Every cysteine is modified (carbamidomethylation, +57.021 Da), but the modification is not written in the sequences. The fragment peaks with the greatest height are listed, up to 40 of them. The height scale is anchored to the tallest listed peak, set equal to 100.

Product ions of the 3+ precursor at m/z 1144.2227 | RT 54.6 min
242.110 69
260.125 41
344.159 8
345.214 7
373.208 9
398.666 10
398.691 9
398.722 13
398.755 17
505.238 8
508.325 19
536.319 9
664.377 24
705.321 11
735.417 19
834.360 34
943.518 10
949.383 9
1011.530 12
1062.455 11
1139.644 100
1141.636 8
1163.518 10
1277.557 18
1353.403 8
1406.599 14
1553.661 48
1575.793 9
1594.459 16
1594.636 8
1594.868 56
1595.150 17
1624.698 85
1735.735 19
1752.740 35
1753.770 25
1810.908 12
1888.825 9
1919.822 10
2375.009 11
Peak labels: 943.52: y8, 1139.64: y10 +PV, 1575.79: y14, 260.13: b3 +STA, 373.21: b4 +I, 345.21: a4, 344.16: int TGGQ
Match: STAITGGQMQSITEESPHSSFDPVNNEQLVVK, 0.60; or something else, 0.40
Measured neutral mass: 3429.646 Da

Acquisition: The biological source of the sample is Schistosoma mansoni. Experimental condition: material: esophageal fragment; time: adult, 45 days after mouse infection. Proteins were subjected to digestion with trypsin.